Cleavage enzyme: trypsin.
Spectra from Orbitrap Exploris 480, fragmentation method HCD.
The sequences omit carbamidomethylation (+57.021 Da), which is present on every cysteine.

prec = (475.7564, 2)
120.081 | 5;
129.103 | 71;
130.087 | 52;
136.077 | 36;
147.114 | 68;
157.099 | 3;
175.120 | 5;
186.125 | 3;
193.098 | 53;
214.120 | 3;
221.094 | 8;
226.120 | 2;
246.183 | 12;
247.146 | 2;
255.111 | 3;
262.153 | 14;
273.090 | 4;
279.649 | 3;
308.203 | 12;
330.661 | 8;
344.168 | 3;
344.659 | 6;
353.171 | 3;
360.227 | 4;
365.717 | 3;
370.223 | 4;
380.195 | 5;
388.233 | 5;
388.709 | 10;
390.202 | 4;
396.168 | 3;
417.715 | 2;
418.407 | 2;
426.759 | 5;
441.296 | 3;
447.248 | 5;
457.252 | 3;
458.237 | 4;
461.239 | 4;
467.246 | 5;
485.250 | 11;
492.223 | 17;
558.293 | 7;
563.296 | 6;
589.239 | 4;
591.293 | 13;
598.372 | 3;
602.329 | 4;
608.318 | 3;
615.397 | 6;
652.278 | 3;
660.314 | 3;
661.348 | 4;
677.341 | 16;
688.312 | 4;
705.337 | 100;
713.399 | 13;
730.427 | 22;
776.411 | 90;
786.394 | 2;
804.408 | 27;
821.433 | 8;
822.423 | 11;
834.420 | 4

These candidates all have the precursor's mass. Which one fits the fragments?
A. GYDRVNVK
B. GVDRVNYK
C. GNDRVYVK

GYDRVNVK (A).

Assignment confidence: firm
Labelled peaks: b6 705.34, a7 776.41, y1-H2O 129.10, y1 147.11, a2 193.10, y1-NH3 130.09, Imm-Y 136.08, b7 804.41, y6 730.43, b4 492.22, a6 677.34, y6-NH3 713.40, b5 591.29, y5^2 308.20, y2 246.18, int(DRVN) 485.25, b2 221.09, b6-NH3^2 344.66, y5 615.40, a5 563.30, y7^2 447.25, p-NH3^2 467.25, b6-NH3 688.31, y3 360.23, int(RVN) 370.22, y6^2 365.72, b6^2 353.17, y5-NH3 598.37, int(VN) 214.12, b6-H2O^2 344.17, int(VN-CO) 186.13, b7-H2O 786.39